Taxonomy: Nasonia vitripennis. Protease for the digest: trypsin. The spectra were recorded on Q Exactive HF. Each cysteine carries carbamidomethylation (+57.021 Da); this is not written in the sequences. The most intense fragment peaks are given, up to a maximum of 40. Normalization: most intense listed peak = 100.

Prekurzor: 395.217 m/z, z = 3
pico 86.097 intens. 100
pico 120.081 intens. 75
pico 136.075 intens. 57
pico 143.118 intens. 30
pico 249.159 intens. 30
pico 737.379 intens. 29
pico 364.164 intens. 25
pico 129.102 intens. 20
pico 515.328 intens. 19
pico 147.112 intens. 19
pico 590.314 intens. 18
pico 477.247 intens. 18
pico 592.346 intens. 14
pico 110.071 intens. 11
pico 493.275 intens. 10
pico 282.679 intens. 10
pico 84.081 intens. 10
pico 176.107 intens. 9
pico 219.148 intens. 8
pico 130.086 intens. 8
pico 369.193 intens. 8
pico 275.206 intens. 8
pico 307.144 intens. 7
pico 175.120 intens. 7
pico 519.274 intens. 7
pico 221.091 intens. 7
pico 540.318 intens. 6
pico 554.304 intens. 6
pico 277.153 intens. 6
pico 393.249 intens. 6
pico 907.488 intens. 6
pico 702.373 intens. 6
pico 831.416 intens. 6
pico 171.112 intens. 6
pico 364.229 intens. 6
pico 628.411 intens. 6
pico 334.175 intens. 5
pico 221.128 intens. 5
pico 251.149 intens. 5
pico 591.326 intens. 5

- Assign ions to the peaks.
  [(147.112, "y1"), (275.206, "y2"), (519.274, "y4"), (590.314, "y5"), (737.379, "y6"), (369.193, "y6++"), (907.488, "y8"), (277.153, "b2"), (334.175, "b3"), (129.102, "y1-H2O"), (130.086, "y1-NH3"), (249.159, "a2"), (143.118, "int GI-CO"), (171.112, "int GI"), (221.091, "int YG"), (84.081, "imm(K-NH3)"), (86.097, "imm(L/I)"), (120.081, "imm(F)"), (136.075, "imm(Y)")]

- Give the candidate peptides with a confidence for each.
  LYGIFADEKK
Chance of being right: 99%
Other candidates: none

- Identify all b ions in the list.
  b2 and b3.

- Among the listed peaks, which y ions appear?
  y1, y2, y4, y5, y6 and y8.

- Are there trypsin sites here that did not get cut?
  1, located after K9.

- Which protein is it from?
  Chitin-binding type-2 domain-containing protein (A0A7M7QKG8), residues 105 to 114; the same sequence is also encoded elsewhere (other genes: 1).